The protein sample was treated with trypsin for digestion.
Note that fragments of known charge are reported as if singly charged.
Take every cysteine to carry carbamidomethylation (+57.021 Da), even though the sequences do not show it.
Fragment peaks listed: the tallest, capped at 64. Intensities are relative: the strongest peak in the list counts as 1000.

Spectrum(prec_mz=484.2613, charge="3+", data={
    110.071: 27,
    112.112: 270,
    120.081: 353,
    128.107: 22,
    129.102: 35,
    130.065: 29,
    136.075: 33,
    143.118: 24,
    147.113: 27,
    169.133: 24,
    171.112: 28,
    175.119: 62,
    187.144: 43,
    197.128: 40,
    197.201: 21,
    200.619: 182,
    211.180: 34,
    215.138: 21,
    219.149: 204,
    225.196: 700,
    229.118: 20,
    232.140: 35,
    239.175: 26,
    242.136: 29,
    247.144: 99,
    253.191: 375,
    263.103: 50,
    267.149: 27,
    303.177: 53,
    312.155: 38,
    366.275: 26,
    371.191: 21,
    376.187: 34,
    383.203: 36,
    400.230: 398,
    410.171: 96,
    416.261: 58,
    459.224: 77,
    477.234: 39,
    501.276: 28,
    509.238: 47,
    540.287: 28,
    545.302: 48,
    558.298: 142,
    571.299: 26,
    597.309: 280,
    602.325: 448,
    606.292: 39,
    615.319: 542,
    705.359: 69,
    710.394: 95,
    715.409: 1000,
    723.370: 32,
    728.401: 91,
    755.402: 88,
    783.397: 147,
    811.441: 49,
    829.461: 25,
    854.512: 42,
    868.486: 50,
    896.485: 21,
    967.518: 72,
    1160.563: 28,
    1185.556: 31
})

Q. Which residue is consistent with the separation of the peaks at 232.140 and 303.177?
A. Observed 71.037, residue mass 71.037, matched to alanine (A).

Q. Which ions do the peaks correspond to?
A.
y1: 175.119
y2: 232.140
y3: 303.177
y4: 400.230
y4²⁺: 200.619
y5: 501.276
y6: 558.298
y7: 615.319
y8: 728.401
b2: 247.144
b4: 509.238
b6: 723.370
y4-NH3: 383.203
y5-H2O²⁺: 242.136
y6-H2O: 540.287
y7-H2O: 597.309
y8-H2O: 710.394
y9-H2O: 811.441
b6-H2O: 705.359
a2: 219.149
IG-CO internal: 143.118
IG internal: 171.112
LT-CO internal: 187.144
LT-H2O internal: 197.128
LT internal: 215.138
DL internal: 229.118
FD internal: 263.103
FDL internal: 376.187
FFD internal: 410.171
FDLT internal: 477.234
imm(F): 120.081

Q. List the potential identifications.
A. VFFDLTIGGTPAGR
Confidence: 0.99
Next best: n/a

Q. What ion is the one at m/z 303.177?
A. It is y3 at m/z 303.177: the last 3 residues (AGR), charge 1+.